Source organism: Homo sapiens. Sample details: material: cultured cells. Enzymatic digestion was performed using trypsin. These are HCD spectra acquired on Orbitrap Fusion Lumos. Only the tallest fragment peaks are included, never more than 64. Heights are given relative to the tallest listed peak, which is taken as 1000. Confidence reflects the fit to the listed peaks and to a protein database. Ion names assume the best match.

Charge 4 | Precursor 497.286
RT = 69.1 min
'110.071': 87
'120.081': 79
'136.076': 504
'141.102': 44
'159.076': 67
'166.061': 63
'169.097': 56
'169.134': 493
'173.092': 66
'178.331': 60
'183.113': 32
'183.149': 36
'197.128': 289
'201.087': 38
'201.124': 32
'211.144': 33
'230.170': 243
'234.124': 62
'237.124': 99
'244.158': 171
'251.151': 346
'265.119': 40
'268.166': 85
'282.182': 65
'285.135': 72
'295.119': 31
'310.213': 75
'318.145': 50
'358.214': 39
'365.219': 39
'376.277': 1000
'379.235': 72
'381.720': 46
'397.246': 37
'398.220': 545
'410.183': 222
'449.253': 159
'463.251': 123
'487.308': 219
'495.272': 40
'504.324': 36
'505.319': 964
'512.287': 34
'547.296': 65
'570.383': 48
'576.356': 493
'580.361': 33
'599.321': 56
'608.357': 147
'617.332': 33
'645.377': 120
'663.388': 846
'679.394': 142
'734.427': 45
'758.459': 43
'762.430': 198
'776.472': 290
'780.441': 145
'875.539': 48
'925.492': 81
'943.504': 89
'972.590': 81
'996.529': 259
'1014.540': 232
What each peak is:
mz,ion
376.277,y1 +K(tmt)
505.319,y2 +E
576.356,y3 +A
663.388,y4 +S
776.472,y5 +I
875.539,y6 +V
972.590,y7 +P
251.151,b2 +IH
398.220,b3 +F
495.272,b4 +P
608.357,b5 +L
679.394,b6 +A
780.441,b7 +T
943.504,b8 +Y
1014.540,b9 +A
487.308,y2-H2O
244.158,y2-H2O++
645.377,y4-H2O
758.459,y5-H2O
762.430,b7-H2O
381.720,b7-H2O++
925.492,b8-H2O
463.251,b8-H2O++
996.529,b9-H2O
547.296,b10-H2O++
580.361,a5
141.102,AP-CO internal
159.076,SA internal
169.097,AP internal
169.134,PV-CO internal
173.092,AT internal
183.113,IS-H2O internal
183.149,PL-CO internal
197.128,PV internal
201.087,AE internal
201.124,IS internal
211.144,PL internal
237.124,TY-CO internal
265.119,TY internal
268.166,APV internal
282.182,PLA internal
285.135,HF internal
310.213,PVI internal
358.214,FPL internal
397.246,PVIS internal
617.332,PLATYA internal
110.071,imm(H)
120.081,imm(F)
136.076,imm(Y)
230.170,whole tag
Peptide: IHFPLATYAPVISAEK(tmt)
P(correct): 0.99
Modified residues: a TMT 6/10/11-plex tag on K16
Calculated mass: 1985.1189 Da
Explained intensity: 91%
Measured neutral mass: 1985.115 Da
Order taken from the database: I1-H2